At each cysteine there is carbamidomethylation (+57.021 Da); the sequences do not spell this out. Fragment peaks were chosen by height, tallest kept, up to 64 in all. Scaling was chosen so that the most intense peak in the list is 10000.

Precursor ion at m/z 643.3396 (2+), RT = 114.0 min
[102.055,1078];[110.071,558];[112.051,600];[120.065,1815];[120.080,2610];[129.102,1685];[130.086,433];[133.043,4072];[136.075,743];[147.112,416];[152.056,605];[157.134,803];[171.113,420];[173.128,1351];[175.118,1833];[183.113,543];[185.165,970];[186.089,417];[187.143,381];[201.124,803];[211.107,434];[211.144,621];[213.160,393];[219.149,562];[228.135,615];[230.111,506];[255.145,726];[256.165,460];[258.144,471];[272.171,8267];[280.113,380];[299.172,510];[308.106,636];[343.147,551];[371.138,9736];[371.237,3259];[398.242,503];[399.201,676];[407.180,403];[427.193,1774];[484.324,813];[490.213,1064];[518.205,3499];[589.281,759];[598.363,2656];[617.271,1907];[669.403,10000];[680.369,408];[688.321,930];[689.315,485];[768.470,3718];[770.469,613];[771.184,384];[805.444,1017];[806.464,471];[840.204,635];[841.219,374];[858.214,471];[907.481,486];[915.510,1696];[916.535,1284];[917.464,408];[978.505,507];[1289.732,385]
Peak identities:
y6 669.403
b3 371.138
y2 272.171
imm C(cam) 133.043
y7 768.470
b4 518.205
y3 371.237
y5 598.363
imm F 120.080
b5 617.271
y1 175.118
a4 490.213
internal LV-CO 185.165
b6 688.321
y4 484.324
a5 589.281
y2-NH3 255.145
internal CF 308.106
internal NL 228.135
a3 343.147
a2 183.113
internal ANL 299.172
internal VANL 398.242
b2 211.107
internal VA 171.113
internal LV 213.160
Possible identities:
  [Gln->pyro-Glu]-QVCFVANLVPR, 99%
PTMs: cyclisation to pyroglutamate on the N-terminus
Formula: C58H92N16O15S
Monoisotopic mass: 1284.6649 Da
Share of listed intensity explained: 69%
Bond coverage: 9 of 10
Protein: Methionine--tRNA ligase (metG, A0AAQ0RR38)
Taxon: Bacteroides intestinalis
Precursor neutral mass: 1284.665 Da
Order taken from the database: Q1-V2

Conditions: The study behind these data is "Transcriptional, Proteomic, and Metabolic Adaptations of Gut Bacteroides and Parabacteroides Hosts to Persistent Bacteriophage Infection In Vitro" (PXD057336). The proteins had been digested by trypsin. The spectra come from Orbitrap Exploris 480, and fragmentation was by HCD.